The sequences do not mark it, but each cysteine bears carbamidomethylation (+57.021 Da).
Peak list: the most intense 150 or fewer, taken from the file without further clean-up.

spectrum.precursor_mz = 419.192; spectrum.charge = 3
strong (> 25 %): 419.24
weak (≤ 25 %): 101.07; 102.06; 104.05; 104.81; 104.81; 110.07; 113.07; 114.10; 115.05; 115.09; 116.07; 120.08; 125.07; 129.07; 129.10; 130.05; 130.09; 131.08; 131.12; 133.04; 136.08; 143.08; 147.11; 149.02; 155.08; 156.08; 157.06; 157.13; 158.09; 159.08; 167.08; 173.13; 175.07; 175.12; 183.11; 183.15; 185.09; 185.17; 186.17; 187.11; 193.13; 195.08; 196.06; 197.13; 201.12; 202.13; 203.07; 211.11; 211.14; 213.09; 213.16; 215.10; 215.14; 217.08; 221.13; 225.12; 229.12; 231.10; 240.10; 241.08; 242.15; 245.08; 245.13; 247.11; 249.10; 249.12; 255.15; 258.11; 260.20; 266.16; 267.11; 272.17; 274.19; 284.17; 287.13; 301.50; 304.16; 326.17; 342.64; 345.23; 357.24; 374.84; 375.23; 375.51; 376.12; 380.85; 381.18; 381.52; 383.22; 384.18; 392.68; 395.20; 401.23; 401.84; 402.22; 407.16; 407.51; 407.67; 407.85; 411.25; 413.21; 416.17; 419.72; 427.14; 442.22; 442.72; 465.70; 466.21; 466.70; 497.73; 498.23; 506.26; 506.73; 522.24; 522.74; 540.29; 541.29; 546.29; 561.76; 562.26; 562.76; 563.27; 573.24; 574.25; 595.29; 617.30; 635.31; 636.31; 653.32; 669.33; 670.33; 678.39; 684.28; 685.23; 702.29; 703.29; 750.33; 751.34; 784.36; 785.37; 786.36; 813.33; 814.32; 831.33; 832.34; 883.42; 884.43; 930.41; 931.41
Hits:
- DPLVEECEHK (confidence 99%)
Modifications: only the fixed ones
Matched intensity: 25%
Organism: Gallus gallus
Peak assignments: E immonium at 102.06, H immonium at 110.07, y(1)-H2O at 129.10, y(1)-NH3 at 130.09, C(cam) immonium at 133.04, y(1) at 147.11, a(2) at 185.09, b(2)-H2O at 195.08, b(2) at 213.09, y(2)-H2O at 266.16, y(2) at 284.17, y(4)^2 at 287.13, b(3) at 326.17, y(5)-H2O^2 at 342.64, y(9)^3 at 380.85, y(9)^3 13C at 381.18, y(9)^3 13C2 at 381.52, y(3)-H2O at 395.20, y(6)-H2O^2 at 407.16, y(6)-H2O^2 13C at 407.67, y(3) at 413.21, y(6)^2 at 416.17, int. CEH at 427.14, y(7)^2 at 465.70, y(7)^2 13C at 466.21, y(7)^2 13C2 at 466.70, y(8)^2 at 522.24, y(8)^2 13C at 522.74, y(9)-H2O^2 at 561.76, y(9)-NH3^2 at 562.26, y(9)-NH3^2 13C at 562.76, y(4) at 573.24, y(4) 13C at 574.25, y(5)-H2O at 684.28, y(5) at 702.29, y(5) 13C at 703.29, y(6) at 831.33, y(6) 13C at 832.34, y(7) at 930.41, y(7) 13C at 931.41
Likely also present: LQEVDEEHVR (3+), giving y(1) at 175.12, b(2) at 242.15, y(2) at 274.19, y(3) at 411.25, y(4) at 540.29, y(5) at 669.33, y(6) at 784.36, y(7) at 883.42

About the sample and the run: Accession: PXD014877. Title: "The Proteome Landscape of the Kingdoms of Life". Experimental condition: organism: Gallus gallus; fraction: high-pH fraction 7. The protease here was trypsin. Tandem mass spectra were obtained on Q Exactive by means of HCD fragmentation.